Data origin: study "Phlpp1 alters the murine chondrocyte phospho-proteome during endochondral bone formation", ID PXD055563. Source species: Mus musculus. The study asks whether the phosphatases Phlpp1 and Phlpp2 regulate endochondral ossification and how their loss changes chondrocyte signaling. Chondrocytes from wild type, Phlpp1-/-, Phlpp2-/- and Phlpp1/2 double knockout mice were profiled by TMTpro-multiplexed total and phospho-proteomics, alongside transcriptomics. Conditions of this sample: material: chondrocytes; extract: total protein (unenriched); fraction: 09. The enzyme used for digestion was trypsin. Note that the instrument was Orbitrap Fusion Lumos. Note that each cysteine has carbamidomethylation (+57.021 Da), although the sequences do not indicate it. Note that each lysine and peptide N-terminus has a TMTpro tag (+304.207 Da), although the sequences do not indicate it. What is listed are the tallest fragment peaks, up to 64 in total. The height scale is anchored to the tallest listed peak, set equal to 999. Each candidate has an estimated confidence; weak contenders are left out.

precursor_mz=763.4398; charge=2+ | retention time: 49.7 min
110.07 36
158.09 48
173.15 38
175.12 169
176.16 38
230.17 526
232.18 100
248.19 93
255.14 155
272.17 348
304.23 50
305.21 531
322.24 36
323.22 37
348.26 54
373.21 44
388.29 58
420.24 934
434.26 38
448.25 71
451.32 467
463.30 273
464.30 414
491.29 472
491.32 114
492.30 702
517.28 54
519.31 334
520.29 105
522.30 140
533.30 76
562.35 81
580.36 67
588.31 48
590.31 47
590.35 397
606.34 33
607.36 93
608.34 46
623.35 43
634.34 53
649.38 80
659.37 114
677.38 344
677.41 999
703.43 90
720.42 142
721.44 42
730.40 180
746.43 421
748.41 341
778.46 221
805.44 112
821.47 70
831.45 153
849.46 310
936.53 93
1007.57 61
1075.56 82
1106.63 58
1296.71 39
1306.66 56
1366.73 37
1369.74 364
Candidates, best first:
1) DVASATPEK (confidence 99%)
PTMs: only the fixed ones
Molecular formula: C54[13C]14H114N12[15N]4O22
Calculated monoisotopic mass: 1524.8645 Da
Matched intensity: 52%
Organism: Mus musculus
Order taken from the database: none
Interpreted peaks: cleaved tag 305.21, b1 420.24, y1 451.32, a2 491.32, b2 519.31, a3 562.35, y2 580.36, b3 590.35, a4 649.38, b4-H2O 659.37, b4 677.38, y3 677.41, a5 720.42, b5-H2O 730.40, b5 748.41, y4 778.46, a6 821.47, b6-H2O 831.45, b6 849.46, y6 936.53, y7 1007.57, b8 1075.56, y8 1106.63